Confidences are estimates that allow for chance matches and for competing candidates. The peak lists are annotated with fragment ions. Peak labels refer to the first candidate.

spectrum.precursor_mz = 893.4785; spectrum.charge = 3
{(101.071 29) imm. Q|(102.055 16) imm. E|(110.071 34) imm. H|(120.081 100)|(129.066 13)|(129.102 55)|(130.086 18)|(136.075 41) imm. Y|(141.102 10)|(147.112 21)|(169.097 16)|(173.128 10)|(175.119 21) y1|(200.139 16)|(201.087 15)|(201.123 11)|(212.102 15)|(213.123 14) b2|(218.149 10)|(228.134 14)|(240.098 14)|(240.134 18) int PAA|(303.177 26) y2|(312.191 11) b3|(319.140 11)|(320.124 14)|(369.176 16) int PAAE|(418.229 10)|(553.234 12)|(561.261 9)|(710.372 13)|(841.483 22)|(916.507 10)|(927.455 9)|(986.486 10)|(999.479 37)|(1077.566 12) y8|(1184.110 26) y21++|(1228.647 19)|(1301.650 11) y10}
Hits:
1) [+27.9949]-ALVPAAELLDSGVISHELYQQLQR	0.30
Observed mass: 2677.414 Da

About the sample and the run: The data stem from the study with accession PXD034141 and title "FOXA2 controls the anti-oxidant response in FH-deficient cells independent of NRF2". The sample is from Mus musculus. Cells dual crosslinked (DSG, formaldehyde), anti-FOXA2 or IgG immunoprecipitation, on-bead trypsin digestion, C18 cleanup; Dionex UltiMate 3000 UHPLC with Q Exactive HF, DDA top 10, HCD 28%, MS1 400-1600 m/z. Experimental condition: strain: Fh1fl/fl cell line; material: cells; genotype: wild type (Fh1 floxed); time: 48 hours culture; extract: RIME immunoprecipitation, on-bead tryptic digest. Digestion enzyme: trypsin. Fragmentation: HCD; instrument: Q Exactive HF.